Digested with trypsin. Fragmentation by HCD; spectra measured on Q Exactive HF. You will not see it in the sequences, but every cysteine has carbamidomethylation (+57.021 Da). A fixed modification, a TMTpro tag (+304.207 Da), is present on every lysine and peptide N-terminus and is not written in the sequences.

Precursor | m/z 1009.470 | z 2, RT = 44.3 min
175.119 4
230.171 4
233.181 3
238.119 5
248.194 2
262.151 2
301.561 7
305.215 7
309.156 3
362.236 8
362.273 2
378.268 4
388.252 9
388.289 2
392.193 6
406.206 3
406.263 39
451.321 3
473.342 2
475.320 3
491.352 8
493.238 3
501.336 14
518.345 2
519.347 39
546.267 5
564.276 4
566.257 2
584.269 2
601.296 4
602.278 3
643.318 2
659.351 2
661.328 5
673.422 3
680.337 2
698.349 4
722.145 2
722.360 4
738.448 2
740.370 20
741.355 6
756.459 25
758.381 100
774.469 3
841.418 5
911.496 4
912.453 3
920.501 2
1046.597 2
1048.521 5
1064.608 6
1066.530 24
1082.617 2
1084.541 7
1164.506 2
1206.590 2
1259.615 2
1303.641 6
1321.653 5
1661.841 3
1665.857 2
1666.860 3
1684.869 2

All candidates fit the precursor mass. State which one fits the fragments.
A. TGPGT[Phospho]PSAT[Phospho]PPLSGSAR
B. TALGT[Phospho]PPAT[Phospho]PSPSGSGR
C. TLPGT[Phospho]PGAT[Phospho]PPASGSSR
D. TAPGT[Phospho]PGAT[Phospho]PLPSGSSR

The peptide is TLPGT[Phospho]PGAT[Phospho]PPASGSSR (C).

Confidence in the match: confident, 99%
Fragment annotation:
175.119	y1
262.151	y2
305.215	whole tag
378.268	a1
406.206	y4
406.263	b1
491.352	a2
493.238	y5
501.336	b2-H2O
519.347	b2
546.267	y6-H2O
564.276	y6
643.318	y7-H2O
661.328	y7
673.422	b4
740.370	y8-H2O
741.355	y8-NH3
756.459	b5-H3PO4
758.381	y8
841.418	y9-H3PO4
912.453	y10-H3PO4
1066.530	y12-H3PO4
1164.506	y12